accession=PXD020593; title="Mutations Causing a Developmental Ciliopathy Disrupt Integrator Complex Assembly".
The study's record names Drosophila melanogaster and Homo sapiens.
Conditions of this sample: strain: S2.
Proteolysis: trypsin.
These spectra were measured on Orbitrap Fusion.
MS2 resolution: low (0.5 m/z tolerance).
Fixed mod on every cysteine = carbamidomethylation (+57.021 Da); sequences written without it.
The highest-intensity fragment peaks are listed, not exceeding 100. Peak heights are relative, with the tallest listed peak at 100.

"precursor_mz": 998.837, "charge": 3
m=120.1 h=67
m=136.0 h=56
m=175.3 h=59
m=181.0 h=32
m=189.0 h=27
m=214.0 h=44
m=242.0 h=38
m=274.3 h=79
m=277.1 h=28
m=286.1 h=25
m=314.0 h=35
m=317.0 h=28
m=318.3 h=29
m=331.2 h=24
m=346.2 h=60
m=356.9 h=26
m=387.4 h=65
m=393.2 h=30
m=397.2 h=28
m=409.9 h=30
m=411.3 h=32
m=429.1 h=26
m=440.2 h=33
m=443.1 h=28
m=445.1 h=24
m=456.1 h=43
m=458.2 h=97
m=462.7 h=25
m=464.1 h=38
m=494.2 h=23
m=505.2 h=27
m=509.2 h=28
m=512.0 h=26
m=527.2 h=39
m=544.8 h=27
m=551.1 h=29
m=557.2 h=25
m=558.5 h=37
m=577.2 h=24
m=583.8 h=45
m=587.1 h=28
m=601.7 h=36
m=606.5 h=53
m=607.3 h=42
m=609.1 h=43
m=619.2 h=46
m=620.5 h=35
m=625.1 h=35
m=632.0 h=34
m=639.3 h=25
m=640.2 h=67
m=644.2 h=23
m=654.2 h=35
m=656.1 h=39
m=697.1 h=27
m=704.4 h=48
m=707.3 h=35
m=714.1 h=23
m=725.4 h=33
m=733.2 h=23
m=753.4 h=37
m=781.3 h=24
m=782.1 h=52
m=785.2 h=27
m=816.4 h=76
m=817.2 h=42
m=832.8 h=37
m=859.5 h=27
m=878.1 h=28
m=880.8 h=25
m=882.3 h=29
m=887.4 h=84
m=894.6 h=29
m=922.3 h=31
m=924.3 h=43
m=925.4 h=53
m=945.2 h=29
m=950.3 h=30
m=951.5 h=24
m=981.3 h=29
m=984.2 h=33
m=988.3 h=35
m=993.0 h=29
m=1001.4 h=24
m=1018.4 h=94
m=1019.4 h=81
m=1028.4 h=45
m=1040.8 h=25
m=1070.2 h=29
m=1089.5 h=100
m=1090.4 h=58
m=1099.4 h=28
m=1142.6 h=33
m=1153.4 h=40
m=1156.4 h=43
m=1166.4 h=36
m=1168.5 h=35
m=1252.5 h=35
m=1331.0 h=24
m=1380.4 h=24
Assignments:
- 175.3: y(1)
- 274.3: y(2)
- 387.4: y(3)
- 458.2: y(4)
- 557.2: y(5)
- 656.1: y(6)
- 816.4: y(7)
- 887.4: y(8)
- 1018.4: y(9)
- 1089.5: y(10)
- 1252.5: y(11)
- 1380.4: y(12)
- 785.2: y(14) 2+
- 242.0: b(2)
- 456.1: b(4)
- 527.2: b(5)
- 753.4: b(7)
- 924.3: b(9)
- 1166.4: b(11)
- 714.1: b(13) 2+
- 440.2: y(4)-H2O
- 639.3: y(6)-NH3
- 1001.4: y(9)-NH3
- 509.2: b(5)-H2O
- 733.2: b(14)-H2O 2+
- 214.0: a(2)
- 993.0: prec-H2O 3+
- 120.1: F immonium
- 136.0: Y immonium
- 817.2: y(7) 13C
- 1090.4: y(10) 13C
Call: QIVDAPEGNIELFGMQYAMACVVAIVR (almost certain)
Modified residues: only the fixed ones
Formula: C132H212N34O39S3
Calculated monoisotopic mass: 2993.4813 Da
Share of listed intensity explained: 39%
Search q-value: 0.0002
Measured neutral mass: 2993.489 Da
Residues the ladder does not order: Q1-I2, V3-D4, P6-E7, G8-N9, I10-E11, L12-F13, G14-M15